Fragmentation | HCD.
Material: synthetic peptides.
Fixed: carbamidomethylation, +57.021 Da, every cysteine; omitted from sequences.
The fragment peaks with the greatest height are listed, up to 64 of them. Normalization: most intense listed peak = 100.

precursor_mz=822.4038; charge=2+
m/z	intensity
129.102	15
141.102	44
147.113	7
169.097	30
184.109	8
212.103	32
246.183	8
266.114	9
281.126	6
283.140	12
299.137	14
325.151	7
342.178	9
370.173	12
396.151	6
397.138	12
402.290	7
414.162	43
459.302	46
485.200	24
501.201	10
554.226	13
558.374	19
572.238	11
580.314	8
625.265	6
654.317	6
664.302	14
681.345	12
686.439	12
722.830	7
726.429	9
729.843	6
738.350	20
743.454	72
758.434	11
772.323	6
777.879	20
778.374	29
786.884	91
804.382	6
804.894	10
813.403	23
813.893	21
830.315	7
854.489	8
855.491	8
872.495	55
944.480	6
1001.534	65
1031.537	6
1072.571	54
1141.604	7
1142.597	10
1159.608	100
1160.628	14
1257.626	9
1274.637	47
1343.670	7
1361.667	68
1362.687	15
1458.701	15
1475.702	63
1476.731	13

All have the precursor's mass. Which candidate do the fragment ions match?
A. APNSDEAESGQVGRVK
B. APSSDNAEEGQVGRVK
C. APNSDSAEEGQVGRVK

C, APNSDSAEEGQVGRVK. b and y ions matched to peaks: 19 for A, 16 for B and 24 for C.

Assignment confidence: 99%
Peak annotations:
1159.61 y(11)
786.88 y(15)²⁺
743.45 y(7)
1361.67 y(13)
1001.53 y(9)
1475.70 y(14)
872.50 y(8)
1072.57 y(10)
1274.64 y(12)
459.30 y(4)
141.10 a(2)
414.16 int. PNSD
212.10 int. PN
169.10 b(2)
778.37 y(15)-NH3²⁺
485.20 b(5)
813.40 parent-H2O²⁺
813.89 parent-NH3²⁺
738.35 y(14)²⁺
777.88 y(15)-H2O²⁺
558.37 y(5)
129.10 y(1)-H2O
1458.70 y(14)-NH3
299.14 int. PNS
554.23 b(6)-H2O
283.14 b(3)
686.44 y(6)
681.35 y(13)²⁺
370.17 b(4)
572.24 b(6)
1142.60 y(11)-NH3
726.43 y(7)-NH3
266.11 b(3)-NH3
1257.63 y(12)-NH3
342.18 a(4)
184.11 int. PN-CO
580.31 y(11)²⁺
855.49 y(8)-H2O+i
854.49 y(8)-H2O
246.18 y(2)
1141.60 y(11)-H2O
402.29 y(3)
1343.67 y(13)-H2O
147.11 y(1)
729.84 y(14)-NH3²⁺
281.13 int. PNS-H2O
625.27 b(7)-H2O
772.32 b(8)